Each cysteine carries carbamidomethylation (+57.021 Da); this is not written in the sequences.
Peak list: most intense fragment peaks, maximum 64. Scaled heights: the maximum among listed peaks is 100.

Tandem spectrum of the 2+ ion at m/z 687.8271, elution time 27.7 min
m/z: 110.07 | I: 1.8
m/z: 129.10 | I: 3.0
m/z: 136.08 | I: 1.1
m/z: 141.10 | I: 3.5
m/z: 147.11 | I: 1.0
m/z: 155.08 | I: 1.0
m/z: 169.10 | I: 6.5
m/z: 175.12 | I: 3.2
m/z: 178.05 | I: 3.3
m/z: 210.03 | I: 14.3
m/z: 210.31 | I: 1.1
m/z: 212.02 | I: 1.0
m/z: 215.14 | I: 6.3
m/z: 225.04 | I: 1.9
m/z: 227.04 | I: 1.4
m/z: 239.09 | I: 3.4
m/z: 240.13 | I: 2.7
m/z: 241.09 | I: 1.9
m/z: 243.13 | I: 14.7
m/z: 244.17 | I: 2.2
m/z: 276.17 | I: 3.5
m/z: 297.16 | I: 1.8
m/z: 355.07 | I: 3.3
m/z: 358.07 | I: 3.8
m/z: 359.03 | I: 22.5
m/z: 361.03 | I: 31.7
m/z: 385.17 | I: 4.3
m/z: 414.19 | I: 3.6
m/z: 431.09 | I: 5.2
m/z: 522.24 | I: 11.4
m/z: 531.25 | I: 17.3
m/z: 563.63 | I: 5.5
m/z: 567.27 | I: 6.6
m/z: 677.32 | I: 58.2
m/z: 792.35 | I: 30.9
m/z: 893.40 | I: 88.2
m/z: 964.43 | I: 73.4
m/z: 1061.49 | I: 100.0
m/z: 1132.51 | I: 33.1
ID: LEAPATDGGASETR, probability 99%
Chemical formula: C55H91N17O24 | Calculated mass: 1373.6423 Da | Precursor mass error: -1.9 ppm | Share of listed intensity explained: 73% | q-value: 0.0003 | Source protein: Protein kinase domain-containing protein (CHLRE_03g176400v5, A0A2K3DXF0)
Matched peaks: internal-AP-CO 141.10, internal-AP 169.10, y1+ 175.12, a2+ 215.14, internal-APA 240.13, b2+ 243.13, y2+ 276.17, internal-PATD 385.17, y11-H2O++ 522.24, y11++ 531.25, y7+ 677.32, y8+ 792.35, y9+ 893.40, y10+ 964.43, y11+ 1061.49

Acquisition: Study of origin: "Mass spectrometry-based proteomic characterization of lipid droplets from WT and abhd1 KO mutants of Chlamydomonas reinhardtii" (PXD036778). The material is from Chlamydomonas reinhardtii. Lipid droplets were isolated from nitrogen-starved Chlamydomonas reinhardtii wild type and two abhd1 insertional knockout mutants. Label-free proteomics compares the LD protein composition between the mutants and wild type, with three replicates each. Sample conditions: material: isolated lipid droplets; treatment: nitrogen starvation; genotype: wild type. Digestion was done with trypsin. The experiment used Q Exactive HF as its mass spectrometer.